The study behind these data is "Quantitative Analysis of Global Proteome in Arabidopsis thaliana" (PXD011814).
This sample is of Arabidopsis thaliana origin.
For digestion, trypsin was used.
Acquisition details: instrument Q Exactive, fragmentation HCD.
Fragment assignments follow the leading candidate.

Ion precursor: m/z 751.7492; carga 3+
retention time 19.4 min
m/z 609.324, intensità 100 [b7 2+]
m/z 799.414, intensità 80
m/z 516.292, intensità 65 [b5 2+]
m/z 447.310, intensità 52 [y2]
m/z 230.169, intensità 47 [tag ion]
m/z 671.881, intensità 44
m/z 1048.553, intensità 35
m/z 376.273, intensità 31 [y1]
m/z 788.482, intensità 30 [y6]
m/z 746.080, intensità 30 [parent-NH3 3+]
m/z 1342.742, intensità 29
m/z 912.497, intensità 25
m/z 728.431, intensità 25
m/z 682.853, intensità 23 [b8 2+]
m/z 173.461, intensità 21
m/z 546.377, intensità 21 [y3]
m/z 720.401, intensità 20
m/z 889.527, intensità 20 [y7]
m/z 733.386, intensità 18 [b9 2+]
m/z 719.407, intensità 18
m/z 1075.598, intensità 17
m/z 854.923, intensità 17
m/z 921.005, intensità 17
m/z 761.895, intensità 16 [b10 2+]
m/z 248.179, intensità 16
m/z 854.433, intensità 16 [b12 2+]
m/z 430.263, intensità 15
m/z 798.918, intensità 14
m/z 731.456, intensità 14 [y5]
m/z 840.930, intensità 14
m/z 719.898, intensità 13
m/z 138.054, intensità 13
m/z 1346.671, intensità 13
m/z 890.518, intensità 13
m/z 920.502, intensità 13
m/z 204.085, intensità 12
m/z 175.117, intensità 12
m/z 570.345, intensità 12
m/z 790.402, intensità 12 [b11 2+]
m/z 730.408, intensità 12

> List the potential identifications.
(+229.16)-EK(+229.16)AEDADFTGGQVAK(+229.16), 0.99

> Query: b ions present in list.
b5, b7, b8, b9, b10, b11 and b12.